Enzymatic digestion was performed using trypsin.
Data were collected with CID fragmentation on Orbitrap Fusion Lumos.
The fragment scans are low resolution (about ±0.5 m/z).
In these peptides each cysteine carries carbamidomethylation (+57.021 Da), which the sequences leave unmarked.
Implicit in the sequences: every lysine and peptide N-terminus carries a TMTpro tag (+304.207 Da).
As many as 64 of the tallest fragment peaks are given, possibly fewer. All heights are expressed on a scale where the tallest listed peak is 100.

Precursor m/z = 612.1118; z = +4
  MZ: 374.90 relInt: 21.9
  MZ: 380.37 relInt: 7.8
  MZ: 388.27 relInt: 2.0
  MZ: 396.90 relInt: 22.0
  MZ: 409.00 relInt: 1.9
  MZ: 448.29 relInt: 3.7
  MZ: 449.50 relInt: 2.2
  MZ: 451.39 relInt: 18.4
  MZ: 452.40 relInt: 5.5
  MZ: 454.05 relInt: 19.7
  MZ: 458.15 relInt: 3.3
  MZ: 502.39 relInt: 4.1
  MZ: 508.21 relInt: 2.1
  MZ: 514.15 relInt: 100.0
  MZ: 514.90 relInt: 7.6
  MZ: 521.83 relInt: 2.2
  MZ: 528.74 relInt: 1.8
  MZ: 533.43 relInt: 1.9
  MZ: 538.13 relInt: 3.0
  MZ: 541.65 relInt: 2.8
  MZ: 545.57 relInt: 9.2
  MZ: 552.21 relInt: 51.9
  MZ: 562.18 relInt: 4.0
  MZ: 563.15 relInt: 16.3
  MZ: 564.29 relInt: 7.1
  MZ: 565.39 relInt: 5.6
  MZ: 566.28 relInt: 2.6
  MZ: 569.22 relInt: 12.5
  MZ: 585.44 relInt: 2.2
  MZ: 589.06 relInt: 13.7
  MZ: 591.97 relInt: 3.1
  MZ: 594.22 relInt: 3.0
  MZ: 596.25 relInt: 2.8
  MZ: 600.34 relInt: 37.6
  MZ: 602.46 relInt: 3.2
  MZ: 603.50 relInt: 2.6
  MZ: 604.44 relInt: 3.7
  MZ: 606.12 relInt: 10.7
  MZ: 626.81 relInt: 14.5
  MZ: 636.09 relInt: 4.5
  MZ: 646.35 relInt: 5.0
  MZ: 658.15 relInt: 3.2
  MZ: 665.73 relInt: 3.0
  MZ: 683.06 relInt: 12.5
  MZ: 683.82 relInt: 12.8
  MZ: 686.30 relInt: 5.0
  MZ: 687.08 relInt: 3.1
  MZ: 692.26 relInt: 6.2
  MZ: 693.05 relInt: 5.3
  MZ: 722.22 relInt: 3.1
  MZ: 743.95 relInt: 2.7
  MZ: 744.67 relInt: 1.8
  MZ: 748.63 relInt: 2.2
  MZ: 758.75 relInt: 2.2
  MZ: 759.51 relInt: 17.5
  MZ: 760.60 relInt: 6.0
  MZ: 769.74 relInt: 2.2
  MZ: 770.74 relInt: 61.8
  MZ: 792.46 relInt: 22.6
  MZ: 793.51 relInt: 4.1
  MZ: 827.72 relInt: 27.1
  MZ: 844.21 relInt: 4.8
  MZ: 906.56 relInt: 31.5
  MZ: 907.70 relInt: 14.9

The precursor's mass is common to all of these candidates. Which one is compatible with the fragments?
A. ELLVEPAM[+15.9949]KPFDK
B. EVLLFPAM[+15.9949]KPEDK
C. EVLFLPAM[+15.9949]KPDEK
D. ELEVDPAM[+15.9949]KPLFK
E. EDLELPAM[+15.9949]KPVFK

Best fit: B
Matched b and y ions: 6 for A, 18 for B, 15 for C, 1 for D and 6 for E.

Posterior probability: 99%
Peak assignments: 451.39 -> y1, 792.46 -> y4, 396.90 -> y4²⁺, 770.74 -> y8²⁺, 514.15 -> y8³⁺, 563.15 -> y9³⁺, 533.43 -> b2, 646.35 -> b3, 759.51 -> b4, 906.56 -> b5, 827.72 -> b9²⁺, 452.40 -> y1 13C, 760.60 -> b4 13C, 793.51 -> y4 13C, 907.70 -> b5 13C